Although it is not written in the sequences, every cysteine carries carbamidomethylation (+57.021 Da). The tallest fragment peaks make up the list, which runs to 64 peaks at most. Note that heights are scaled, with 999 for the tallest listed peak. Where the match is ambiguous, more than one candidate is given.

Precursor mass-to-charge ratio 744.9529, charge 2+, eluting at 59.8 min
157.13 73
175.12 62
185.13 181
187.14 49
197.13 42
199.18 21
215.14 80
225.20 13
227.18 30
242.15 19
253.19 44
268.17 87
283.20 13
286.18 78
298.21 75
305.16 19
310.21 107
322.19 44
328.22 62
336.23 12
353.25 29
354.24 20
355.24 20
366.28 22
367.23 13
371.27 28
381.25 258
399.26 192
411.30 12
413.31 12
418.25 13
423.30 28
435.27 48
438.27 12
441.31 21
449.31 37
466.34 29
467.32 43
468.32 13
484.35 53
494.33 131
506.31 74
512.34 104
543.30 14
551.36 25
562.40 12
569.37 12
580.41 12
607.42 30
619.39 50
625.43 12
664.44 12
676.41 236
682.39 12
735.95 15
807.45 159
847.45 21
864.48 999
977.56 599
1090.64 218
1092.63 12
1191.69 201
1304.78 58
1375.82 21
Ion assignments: y1 +R (175.12); y2 +F (322.19); y3 +L (435.27); y4 +A (506.31); y5 +L (619.39); y6 +G (676.41); y7 +M (807.45); y8 +G (864.48); y9 +L (977.56); y10 +L (1090.64); y11 +T (1191.69); y12 +L (1304.78); y13 +A (1375.82); b2 +IA (185.13); b3 +L (298.21); b4 +T (399.26); b5 +L (512.34); b6 +L (625.43); y2-NH3 (305.16); y3-NH3 (418.25); y8-NH3 (847.45); b4-H2O (381.25); b5-H2O (494.33); b6-H2O (607.42); b7-H2O (664.44); a2 (157.13); a4 (371.27); a5 (484.35); precursor-H2O(2+) (735.95); internal LT-CO (187.14); internal LT-H2O (197.13); internal LL-CO (199.18); internal LT (215.14); internal LL (227.18); internal GLA (242.15); internal ALT-H2O (268.17); internal ALT (286.18); internal LTL-H2O (310.21); internal LTL (328.22); internal GLAL (355.24); internal LTLL (441.31)
First choice: IALTLLGMGLALFR
Confidence: 0.99
Next best: n/a
PTMs: none
Molecular formula: C70H121N17O16S
Theoretical neutral mass: 1487.8898 Da
Bonds covered: 13 of 13
Protein: Serum paraoxonase/arylesterase 1 (PON1, P27169)
Protein's organism: Homo sapiens
Order taken from the database: none

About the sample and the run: Sampled organism(s): Homo sapiens. Fragmentation was carried out by HCD.